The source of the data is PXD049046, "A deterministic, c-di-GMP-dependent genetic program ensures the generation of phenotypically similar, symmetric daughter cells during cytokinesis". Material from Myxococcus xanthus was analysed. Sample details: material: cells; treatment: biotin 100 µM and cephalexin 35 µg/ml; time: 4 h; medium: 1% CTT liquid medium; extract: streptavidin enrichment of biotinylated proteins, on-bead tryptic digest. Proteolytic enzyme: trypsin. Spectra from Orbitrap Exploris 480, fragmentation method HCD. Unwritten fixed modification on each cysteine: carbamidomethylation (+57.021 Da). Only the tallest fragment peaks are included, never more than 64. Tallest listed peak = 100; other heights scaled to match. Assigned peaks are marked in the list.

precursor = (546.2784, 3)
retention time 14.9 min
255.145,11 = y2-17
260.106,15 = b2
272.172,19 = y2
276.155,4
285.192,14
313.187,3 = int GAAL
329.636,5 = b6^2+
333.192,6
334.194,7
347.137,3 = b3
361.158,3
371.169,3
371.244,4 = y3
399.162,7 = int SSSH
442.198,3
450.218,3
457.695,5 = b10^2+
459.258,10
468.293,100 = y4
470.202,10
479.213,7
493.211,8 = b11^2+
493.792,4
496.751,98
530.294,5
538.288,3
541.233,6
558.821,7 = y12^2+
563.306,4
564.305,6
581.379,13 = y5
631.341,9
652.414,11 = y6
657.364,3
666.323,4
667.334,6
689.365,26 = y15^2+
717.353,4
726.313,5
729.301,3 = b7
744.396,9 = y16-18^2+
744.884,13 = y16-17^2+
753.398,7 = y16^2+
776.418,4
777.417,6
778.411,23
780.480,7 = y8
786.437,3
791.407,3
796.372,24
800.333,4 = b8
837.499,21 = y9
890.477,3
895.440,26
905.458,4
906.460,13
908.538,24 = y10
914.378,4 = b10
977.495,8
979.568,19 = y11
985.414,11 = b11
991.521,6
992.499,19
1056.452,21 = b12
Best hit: MQSSSHAAGGAALPVPR
How sure: 99%
Chemical formula: C68H113N23O22S; Monoisotopic mass: 1635.8151 Da; Matched intensity: 51%; Bonds covered: 14 of 16; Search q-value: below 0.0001; Protein: Cytochrome c oxidase subunit 3 family protein (HNV28_35305, A0A7Y4MVC7); Protein positions: 1-17; Taxon: Myxococcus xanthus; Measured neutral mass: 1635.813 Da; Order taken from the database: P16-R17
Probably co-isolated: VPVEEYVEK/2 at m/z 546.28, with 276.155 [y2] | 538.288 [y4] | 667.334 [y5] | 796.372 [y6] | 895.440 [y7] | 992.499 [y8]